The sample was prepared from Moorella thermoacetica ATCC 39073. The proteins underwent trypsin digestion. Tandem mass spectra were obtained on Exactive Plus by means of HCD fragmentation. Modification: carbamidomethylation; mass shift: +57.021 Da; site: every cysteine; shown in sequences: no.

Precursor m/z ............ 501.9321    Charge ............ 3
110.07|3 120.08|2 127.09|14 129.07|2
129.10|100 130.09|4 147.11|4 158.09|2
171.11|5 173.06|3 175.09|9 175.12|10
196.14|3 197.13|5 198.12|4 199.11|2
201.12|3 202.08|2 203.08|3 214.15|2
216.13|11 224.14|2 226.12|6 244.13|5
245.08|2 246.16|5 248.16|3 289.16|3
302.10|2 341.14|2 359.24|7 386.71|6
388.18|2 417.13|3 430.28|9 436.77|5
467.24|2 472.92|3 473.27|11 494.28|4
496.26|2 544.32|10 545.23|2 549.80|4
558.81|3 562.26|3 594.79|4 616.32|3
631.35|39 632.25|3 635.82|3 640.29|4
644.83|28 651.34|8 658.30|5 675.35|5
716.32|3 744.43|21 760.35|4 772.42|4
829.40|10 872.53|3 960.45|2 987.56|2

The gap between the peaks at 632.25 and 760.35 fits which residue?
gap=128.10; residue=lysine (K); residue mass=128.09

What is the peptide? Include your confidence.
SKGDEDKLSNALAR, 99%

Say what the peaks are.
175.12 y1, 246.16 y2, 359.24 y3, 430.28 y4, 544.32 y5, 631.35 y6, 744.43 y7, 872.53 y8, 436.77 y8++, 987.56 y9, 494.28 y9++, 558.81 y10++, 616.32 y11++, 644.83 y12++, 472.92 y13+++, 216.13 b2, 388.18 b4, 632.25 b6, 760.35 b7, 158.09 y1-NH3, 549.80 y10-H2O++, 635.82 y12-H2O++, 198.12 b2-H2O, 199.11 b2-NH3, 496.26 parent-NH3+++, 173.06 int GD, 201.12 int LS, 202.08 int SN, 244.13 int DK, 245.08 int DE, 302.10 int GDE, 417.13 int GDED